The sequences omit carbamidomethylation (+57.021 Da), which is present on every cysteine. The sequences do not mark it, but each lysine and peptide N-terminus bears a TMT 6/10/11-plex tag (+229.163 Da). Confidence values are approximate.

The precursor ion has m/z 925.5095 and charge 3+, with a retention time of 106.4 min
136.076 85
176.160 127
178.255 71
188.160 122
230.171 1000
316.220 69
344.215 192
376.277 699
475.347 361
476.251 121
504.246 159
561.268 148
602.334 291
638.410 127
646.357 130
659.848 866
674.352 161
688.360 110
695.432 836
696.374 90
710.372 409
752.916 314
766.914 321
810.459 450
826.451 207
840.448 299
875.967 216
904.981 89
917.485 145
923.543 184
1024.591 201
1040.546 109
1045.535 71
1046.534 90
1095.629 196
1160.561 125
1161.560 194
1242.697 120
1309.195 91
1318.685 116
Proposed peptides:
  NCGLGKDDTLFATIDGYVK [99%]
Elemental formula: C115[13C]12H203N26[15N]3O37S
Share of listed intensity explained: 82%
Cleavages seen: 16 of 18
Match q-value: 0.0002
Organism: Desulfitobacterium hafniense
Residues the ladder does not order: G5-D7
Assigned peaks: 136.08 imm Y, 230.17 cleaved tag, 316.22 a1, 344.22 b1, 376.28 y1, 475.35 y2, 476.25 a2, 504.25 b2, 561.27 b3, 602.33 b7²⁺, 638.41 y3, 646.36 a4, 659.85 b8²⁺, 674.35 b4, 695.43 y4, 710.37 b9²⁺, 766.91 b10²⁺, 810.46 y5, 840.45 b11²⁺, 875.97 b12²⁺, 917.49 b13-H2O²⁺, 923.54 y6, 1024.59 y7, 1040.55 b15²⁺, 1095.63 y8, 1242.70 y9, 1318.69 b8

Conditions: Sample source (organism): Desulfitobacterium hafniense DCB-2. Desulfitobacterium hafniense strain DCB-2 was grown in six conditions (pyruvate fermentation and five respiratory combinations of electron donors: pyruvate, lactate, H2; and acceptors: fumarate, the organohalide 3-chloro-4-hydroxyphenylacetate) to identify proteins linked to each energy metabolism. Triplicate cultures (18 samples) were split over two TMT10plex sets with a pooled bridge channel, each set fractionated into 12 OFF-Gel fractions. The sample: strain: DCB-2; material: cells; extract: OFF-Gel peptide fraction; fraction: 02. The sample was digested using trypsin. Instrument: Orbitrap Fusion Lumos; fragmentation: HCD.